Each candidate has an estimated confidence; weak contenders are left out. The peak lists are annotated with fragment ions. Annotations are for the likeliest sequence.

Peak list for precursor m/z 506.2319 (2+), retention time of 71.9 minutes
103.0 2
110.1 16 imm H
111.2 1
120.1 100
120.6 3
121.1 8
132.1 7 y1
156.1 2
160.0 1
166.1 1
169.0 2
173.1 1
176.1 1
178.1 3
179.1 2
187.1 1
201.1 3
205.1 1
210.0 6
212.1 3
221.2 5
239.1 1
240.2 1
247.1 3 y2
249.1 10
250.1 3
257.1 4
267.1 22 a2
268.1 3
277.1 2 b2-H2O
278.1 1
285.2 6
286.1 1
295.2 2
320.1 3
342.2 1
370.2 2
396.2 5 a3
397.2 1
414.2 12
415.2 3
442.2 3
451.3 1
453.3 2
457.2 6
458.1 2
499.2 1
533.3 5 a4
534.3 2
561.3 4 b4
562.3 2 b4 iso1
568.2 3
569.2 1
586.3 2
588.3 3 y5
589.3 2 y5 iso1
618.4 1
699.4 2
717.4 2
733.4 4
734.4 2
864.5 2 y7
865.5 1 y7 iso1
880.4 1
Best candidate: FFEHFGDL 85%
Mods: none; Formula: C50H62N10O13; Calculated monoisotopic mass: 1010.4498 Da; Error: -0.5 ppm; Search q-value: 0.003; Measured neutral mass: 1010.449 Da; Order taken from the database: F2-E3, F5-G6

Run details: The protein sample was treated with trypsin for digestion. The fragments were produced by HCD. Low-resolution MS/MS; allow 0.5 m/z on fragment masses.